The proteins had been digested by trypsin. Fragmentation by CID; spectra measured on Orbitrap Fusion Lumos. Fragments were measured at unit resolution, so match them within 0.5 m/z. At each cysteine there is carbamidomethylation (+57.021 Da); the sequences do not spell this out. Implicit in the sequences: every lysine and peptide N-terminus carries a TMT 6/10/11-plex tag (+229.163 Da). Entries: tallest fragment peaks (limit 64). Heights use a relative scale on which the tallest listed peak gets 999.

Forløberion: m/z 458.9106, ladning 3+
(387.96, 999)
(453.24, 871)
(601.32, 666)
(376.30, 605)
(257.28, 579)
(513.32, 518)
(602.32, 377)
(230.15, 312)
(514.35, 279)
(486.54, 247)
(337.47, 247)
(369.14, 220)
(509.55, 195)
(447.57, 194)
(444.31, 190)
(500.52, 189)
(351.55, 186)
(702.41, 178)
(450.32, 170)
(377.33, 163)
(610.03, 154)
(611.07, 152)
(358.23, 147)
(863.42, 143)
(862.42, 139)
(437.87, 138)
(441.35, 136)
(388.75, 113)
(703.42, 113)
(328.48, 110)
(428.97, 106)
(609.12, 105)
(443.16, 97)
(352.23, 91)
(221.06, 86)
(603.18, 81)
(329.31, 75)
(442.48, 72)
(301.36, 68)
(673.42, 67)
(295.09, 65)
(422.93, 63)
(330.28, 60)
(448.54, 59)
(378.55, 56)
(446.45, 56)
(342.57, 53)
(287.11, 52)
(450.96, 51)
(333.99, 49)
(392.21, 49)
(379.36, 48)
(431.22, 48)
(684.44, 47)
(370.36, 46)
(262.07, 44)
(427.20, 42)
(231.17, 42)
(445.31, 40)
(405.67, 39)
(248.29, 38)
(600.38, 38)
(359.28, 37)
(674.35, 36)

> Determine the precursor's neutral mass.
The m/z less the proton mass (1.00728), all multiplied by 3, is 1373.710 Da.

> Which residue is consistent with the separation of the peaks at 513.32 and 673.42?
Difference 160.10, in line with cysteine (C) with carbamidomethylation (residue mass 160.03).

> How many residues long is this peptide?
Residue count: 7.

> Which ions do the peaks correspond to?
{"y2++": 257.28, "b1": 358.23, "y1": 376.30, "y1 M+1": 377.33, "y4++": 387.96, "precursor-H2O+++": 453.24, "b6++ or y6-H2O++": 500.52, "y6++": 509.55, "y2": 513.32, "b3": 601.32, "y3": 673.42, "y3 M+1": 674.35, "b4": 702.41, "b5": 862.42}

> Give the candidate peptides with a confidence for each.
QQDTCHK
Est. probability: 0.99
Alternatives: nothing close